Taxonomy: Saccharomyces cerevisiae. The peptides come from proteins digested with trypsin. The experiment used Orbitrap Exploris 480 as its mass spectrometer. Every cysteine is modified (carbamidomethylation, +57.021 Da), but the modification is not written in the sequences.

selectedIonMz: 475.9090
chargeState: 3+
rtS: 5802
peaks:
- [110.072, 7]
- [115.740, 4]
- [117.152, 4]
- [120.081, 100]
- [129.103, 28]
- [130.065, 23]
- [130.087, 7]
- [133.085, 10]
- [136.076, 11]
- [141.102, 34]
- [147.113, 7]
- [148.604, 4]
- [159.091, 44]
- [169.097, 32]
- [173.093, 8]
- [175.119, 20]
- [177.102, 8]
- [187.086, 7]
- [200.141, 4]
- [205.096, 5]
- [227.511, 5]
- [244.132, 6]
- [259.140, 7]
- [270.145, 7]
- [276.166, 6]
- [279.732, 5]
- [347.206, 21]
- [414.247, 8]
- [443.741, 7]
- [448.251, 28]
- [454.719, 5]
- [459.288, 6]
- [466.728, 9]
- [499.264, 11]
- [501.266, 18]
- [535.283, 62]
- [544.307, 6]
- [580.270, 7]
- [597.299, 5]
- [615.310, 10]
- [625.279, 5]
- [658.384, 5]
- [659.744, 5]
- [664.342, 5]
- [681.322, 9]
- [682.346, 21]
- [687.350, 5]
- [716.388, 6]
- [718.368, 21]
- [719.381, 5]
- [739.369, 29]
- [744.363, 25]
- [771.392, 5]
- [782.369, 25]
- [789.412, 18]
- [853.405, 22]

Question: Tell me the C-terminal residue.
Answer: Arginine, symbol R.

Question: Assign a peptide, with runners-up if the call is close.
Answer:
1. KDSGLWGFSTATR, 99%

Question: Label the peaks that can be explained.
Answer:
175.119,y1 +R
276.166,y2 +T
347.206,y3 +A
448.251,y4 +T
535.283,y5 +S
682.346,y6 +F
739.369,y7 +G
244.132,b2 +KD
501.266,b5 +SGL
687.350,b6 +W
744.363,b7 +G
259.140,y2-17
664.342,y6-18
454.719,y8-17^2
173.093,TA internal
177.102,GF-28 internal
205.096,GF internal
120.081,immonium F
159.091,immonium W

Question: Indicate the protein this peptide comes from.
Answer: Cytochrome b-c1 complex subunit 1, mitochondrial (COR1, P07256), residues 323 to 335.

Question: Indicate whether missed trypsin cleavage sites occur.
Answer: 1 missed: after K1.